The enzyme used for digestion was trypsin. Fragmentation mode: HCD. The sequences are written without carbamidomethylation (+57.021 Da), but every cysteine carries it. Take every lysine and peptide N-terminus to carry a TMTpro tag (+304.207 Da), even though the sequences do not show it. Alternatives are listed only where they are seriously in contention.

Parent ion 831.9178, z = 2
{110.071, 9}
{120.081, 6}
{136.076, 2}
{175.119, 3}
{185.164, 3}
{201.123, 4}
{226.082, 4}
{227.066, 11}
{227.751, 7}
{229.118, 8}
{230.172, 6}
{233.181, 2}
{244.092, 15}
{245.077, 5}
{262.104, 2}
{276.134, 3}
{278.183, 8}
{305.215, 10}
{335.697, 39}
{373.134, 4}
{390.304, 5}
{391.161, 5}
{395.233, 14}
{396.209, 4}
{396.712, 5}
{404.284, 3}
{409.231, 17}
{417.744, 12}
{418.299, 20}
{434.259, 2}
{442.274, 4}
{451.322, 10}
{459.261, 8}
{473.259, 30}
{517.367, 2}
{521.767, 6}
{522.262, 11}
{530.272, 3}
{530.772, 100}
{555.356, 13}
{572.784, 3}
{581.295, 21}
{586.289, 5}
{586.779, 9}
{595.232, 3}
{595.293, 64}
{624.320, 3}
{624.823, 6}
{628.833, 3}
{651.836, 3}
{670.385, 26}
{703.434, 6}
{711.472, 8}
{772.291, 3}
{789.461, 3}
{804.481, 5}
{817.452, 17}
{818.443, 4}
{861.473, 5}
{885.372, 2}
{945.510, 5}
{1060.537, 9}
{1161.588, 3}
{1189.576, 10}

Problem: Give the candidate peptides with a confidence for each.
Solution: LHDFQDEIVEN
Confidence in the match: 99%

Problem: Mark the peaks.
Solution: 110.071 [H immonium] | 120.081 [F immonium] | 201.123 [int VE-CO] | 229.118 [int VE] | 244.092 [y2-H2O] | 245.077 [y2-NH3] | 262.104 [y2] | 276.134 [int FQ] | 305.215 [cleaved tag] | 373.134 [int QDE] | 390.304 [a1] | 391.161 [int DFQ] | 418.299 [b1] | 473.259 [b5^2] | 521.767 [b6-H2O^2] | 522.262 [b6-NH3^2] | 530.772 [b6^2] | 555.356 [b2] | 586.289 [b7-H2O^2] | 586.779 [b7-NH3^2] | 595.293 [b7^2] | 651.836 [b8^2] | 670.385 [b3] | 789.461 [a4] | 817.452 [b4] | 945.510 [b5] | 1060.537 [b6] | 1161.588 [a7] | 1189.576 [b7]

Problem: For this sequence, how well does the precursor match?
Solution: We calculate m/z 831.9184, so the error is -0.7 ppm.

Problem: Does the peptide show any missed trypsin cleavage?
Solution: No, none.

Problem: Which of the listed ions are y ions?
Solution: y2.